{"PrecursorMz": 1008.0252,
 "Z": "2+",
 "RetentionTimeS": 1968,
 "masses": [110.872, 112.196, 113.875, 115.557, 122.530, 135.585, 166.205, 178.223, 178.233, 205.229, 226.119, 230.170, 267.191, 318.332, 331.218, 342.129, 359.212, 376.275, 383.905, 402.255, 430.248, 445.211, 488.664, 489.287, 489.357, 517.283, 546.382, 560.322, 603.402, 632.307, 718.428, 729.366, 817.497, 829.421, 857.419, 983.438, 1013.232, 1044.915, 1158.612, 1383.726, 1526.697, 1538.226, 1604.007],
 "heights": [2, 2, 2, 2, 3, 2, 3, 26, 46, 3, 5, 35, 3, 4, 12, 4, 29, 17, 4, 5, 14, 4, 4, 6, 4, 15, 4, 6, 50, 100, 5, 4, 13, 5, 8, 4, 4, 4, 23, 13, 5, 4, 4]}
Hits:
* (+229.16)-EASDPQPEDVDGGLK(+229.16) [near certain]
Molecular formula: C80[13C]8H141N19[15N]2O32; Mass error: +4.9 ppm; Intensity explained: 72%; Backbone bonds with an ion: 12 of 14; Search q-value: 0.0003
Peak assignments:
ion	m/z
int PQ	226.119
tag ion	230.170
a1	331.218
int PED	342.129
b1	359.212
y1	376.275
a2	402.255
b2	430.248
a3	489.287
y2	489.357
b3	517.283
y3	546.382
y4	603.402
b4	632.307
y5	718.428
b5	729.366
y6	817.497
a6	829.421
b6	857.419
y9	1158.612
y11	1383.726

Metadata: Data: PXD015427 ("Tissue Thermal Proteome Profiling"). organism=Rattus norvegicus. Heated tissue or blood lysates processed with modified SP3, trypsin digestion, TMT10 labelling; shotgun LC-MS/MS on Q Exactive and Orbitrap Fusion Lumos. The proteins underwent trypsin digestion. Precursor fragmentation: HCD.